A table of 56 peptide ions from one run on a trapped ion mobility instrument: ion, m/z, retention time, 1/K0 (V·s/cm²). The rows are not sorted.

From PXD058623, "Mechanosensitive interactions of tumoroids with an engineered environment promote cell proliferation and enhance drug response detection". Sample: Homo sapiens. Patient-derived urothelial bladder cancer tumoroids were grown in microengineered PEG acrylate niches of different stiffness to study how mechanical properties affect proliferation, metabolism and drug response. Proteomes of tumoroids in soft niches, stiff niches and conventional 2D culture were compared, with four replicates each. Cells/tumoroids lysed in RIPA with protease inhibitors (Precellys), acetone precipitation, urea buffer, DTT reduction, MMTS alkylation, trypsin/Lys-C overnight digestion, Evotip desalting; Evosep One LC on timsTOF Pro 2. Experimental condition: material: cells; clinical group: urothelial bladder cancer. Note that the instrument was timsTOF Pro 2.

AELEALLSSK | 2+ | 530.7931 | 28.5 min | 0.856
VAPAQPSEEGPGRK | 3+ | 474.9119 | 6.7 min | 0.769
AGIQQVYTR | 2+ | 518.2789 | 14.2 min | 0.816
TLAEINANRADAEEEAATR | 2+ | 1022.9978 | 16.8 min | 1.149
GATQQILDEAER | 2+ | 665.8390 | 20.8 min | 0.917
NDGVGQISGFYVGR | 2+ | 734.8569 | 28.2 min | 0.937
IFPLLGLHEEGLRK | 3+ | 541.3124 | 30.1 min | 0.793
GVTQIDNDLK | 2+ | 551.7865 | 16.8 min | 0.857
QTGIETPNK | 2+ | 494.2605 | 8.4 min | 0.779
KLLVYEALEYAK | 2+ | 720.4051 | 32.7 min | 1.025
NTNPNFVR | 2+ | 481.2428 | 11.5 min | 0.787
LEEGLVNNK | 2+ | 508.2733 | 12.6 min | 0.811
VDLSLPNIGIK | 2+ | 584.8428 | 35.3 min | 0.872
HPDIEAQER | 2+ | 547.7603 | 7.2 min | 0.821
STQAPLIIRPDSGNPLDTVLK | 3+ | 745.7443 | 35.1 min | 0.878
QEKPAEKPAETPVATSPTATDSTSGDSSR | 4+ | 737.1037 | 9.8 min | 0.846
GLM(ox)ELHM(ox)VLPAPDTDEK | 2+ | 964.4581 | 24.0 min | 1.124
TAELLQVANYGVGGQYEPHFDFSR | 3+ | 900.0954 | 36.5 min | 0.997
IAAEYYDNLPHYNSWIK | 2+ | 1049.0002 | 31.8 min | 1.191
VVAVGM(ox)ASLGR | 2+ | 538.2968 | 30.2 min | 0.838
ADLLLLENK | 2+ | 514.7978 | 26.2 min | 0.836
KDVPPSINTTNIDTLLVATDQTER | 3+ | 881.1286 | 34.6 min | 1.071
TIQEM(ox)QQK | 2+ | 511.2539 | 4.2 min | 0.790
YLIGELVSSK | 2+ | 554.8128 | 29.9 min | 0.872
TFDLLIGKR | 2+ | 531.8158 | 27.1 min | 0.862
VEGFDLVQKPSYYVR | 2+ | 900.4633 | 28.3 min | 1.104
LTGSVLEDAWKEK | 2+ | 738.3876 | 25.7 min | 1.048
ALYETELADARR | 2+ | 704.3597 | 18.4 min | 0.974
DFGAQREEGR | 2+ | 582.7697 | 7.4 min | 0.841
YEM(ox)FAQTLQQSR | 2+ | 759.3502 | 20.7 min | 0.972
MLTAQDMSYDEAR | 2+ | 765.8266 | 21.3 min | 0.979
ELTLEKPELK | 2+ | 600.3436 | 19.6 min | 0.913
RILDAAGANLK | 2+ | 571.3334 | 15.1 min | 0.878
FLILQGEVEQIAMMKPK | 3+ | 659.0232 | 38.7 min | 0.883
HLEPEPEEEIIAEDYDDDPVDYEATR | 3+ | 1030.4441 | 31.2 min | 0.995
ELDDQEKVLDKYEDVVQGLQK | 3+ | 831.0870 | 33.0 min | 0.934
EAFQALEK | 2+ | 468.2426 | 15.5 min | 0.805
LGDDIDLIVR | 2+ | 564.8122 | 31.6 min | 0.834
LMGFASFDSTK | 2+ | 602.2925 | 30.5 min | 0.869
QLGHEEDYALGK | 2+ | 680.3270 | 13.6 min | 0.969
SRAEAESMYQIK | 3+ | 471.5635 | 13.6 min | 0.760
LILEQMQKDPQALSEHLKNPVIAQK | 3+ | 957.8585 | 27.8 min | 1.120
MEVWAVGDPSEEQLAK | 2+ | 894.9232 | 30.7 min | 1.062
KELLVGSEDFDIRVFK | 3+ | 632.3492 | 35.9 min | 0.877
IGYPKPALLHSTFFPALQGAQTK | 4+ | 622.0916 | 33.6 min | 0.921
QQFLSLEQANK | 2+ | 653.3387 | 23.6 min | 0.923
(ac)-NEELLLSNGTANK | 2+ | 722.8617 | 37.9 min | 1.002
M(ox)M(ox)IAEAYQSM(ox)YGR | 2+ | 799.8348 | 16.4 min | 0.982
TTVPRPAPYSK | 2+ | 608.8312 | 10.2 min | 0.889
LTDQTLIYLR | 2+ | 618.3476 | 30.2 min | 0.907
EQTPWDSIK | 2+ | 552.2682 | 23.8 min | 0.848
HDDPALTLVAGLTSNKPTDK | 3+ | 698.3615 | 31.1 min | 0.966
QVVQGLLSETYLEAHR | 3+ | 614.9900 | 30.5 min | 0.883
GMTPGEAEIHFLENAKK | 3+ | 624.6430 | 26.7 min | 0.828
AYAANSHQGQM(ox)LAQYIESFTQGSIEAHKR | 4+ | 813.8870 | 34.9 min | 0.984
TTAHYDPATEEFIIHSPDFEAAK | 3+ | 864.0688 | 29.0 min | 1.043